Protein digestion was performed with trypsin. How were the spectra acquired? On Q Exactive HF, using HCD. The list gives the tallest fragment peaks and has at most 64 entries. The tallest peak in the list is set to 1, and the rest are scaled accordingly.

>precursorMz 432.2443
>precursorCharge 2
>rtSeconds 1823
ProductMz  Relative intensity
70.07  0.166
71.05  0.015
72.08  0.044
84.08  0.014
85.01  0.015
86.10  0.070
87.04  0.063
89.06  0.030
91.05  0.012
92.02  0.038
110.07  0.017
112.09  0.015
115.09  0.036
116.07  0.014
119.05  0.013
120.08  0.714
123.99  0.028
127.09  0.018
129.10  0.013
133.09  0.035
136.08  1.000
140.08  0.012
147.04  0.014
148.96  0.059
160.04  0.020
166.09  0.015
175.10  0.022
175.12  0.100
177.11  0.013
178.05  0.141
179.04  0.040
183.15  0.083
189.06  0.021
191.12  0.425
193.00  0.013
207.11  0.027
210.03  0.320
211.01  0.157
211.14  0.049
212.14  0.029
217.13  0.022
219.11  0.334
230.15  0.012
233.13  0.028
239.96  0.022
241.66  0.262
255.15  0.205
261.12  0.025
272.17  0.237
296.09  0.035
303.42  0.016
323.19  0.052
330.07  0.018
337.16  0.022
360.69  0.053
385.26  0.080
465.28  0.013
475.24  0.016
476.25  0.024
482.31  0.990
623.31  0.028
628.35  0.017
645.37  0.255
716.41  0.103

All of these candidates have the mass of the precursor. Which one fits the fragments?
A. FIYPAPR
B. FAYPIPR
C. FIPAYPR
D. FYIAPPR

Candidate B: FAYPIPR. How many b and y ions match? 3 for A, 9 for B, 3 for C and 3 for D.

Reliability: 99%
Peak annotations:
* 175.12 = y1
* 272.17 = y2
* 385.26 = y3
* 482.31 = y4
* 241.66 = y4++
* 645.37 = y5
* 323.19 = y5++
* 716.41 = y6
* 219.11 = b2
* 255.15 = y2-NH3
* 465.28 = y4-NH3
* 628.35 = y5-NH3
* 191.12 = a2
* 183.15 = PI-CO internal
* 211.14 = PI internal
* 233.13 = YP-CO internal
* 261.12 = YP internal
* 70.07 = P immonium
* 86.10 = L/I immonium
* 112.09 = R-NH3 immonium
* 120.08 = F immonium
* 136.08 = Y immonium